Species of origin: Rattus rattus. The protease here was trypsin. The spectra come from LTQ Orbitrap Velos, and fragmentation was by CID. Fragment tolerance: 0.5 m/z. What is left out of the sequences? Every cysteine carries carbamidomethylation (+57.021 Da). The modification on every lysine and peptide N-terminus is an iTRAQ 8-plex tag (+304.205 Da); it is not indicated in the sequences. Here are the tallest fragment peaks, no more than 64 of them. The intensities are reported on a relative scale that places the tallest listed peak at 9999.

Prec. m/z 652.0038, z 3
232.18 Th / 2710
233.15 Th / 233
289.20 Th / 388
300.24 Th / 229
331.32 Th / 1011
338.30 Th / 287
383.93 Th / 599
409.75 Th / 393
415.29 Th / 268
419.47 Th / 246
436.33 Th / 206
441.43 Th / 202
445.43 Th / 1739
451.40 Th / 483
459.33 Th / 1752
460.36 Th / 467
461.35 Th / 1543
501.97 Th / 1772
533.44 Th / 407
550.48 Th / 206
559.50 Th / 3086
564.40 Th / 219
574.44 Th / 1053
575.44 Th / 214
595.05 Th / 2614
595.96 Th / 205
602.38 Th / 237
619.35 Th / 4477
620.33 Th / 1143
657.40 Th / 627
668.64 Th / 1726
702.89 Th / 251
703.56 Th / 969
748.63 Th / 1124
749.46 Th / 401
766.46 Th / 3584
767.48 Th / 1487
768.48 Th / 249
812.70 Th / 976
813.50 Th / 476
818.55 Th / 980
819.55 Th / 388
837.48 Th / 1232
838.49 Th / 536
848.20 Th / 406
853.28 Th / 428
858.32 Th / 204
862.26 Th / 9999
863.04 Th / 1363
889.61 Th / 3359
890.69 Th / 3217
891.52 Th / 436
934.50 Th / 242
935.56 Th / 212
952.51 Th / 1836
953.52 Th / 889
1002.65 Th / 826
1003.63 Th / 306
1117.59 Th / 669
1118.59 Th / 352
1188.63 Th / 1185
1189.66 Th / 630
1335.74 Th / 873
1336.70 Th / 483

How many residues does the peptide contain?
Peptide length = 15 residues.

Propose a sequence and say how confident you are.
GVLEDALDAFCQVGR, probability 0.99

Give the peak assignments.
862.26 is b13(2+); 619.35 is y5; 766.46 is y6; 889.61 is b6; 559.50 is b8(2+); 232.18 is y2; 595.05 is b9(2+); 952.51 is y8; 501.97 is b7(2+); 459.33 is y4; 445.43 is b6(2+); 668.64 is b10(2+); 461.35 is b2; 767.48 is y6 isotope; 837.48 is y7; 1188.63 is b9; 620.33 is y5 isotope; 748.63 is b11(2+); 574.44 is b3; 331.32 is y3; 818.55 is b5; 812.70 is b12(2+); 703.56 is b4; 953.52 is y8 isotope; 1335.74 is b10; 1002.65 is b7; 1117.59 is b8; 1189.66 is b9 isotope; 383.93 is y6(2+); 838.49 is y7 isotope; 1336.70 is b10 isotope; 460.36 is y4 isotope; 533.44 is y9(2+); 819.55 is b5 isotope; 1003.63 is b7 isotope; 419.47 is y7(2+); 934.50 is y8-H2O; 602.38 is y5-NH3; 575.44 is b3 isotope; 550.48 is b8-H2O(2+); 441.43 is y4-H2O

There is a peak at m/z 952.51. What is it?
The peak at m/z 952.51 belongs to y8, i.e. the last 8 residues (DAFCQVGR), charge 1+.

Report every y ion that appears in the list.
y2, y3, y4, y5, y6, y7, y8 and y9.

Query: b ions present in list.
b2, b3, b4, b5, b6, b7, b8, b9, b10, b11, b12 and b13.